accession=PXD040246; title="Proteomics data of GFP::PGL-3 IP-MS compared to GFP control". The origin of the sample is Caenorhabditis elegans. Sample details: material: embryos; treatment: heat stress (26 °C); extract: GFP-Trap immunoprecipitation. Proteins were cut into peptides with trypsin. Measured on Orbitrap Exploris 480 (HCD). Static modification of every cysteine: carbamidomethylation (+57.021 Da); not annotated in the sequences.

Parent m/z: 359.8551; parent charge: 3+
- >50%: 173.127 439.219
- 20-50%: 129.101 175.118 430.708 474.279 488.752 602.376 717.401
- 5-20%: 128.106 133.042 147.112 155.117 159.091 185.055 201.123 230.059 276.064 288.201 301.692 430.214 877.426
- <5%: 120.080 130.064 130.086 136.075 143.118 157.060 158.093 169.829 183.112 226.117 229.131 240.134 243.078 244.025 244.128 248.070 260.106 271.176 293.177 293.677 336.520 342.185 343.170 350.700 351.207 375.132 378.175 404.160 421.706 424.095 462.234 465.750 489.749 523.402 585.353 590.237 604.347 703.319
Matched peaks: 175.118 = y1 +R | 288.201 = y2 +I | 474.279 = y3 +W | 602.376 = y4 +K | 301.692 = y4++ | 717.401 = y5 +D | 877.426 = y6 +C | 439.219 = y6++ | 488.752 = y7++ +V | 201.123 = b2 +TV | 158.093 = y1-NH3 | 271.176 = y2-NH3 | 229.131 = y3-NH3++ | 585.353 = y4-NH3 | 293.177 = y4-NH3++ | 430.214 = y6-H2O++ | 430.708 = y6-NH3++ | 183.112 = b2-H2O | 173.127 = a2 | 244.128 = internal DK | 248.070 = internal CD-CO | 260.106 = internal VC | 276.064 = internal CD | 375.132 = internal VCD | 404.160 = internal CDK | 590.237 = internal CDKW | 133.042 = imm(C(cam)) | 159.091 = imm(W)
Best match: TVCDKWIR (confidence 99%)
Elemental formula: C47H76N14O13S | Precursor error: -0.2 ppm | Share of listed intensity explained: 79% | Neutral mass: 1076.543 Da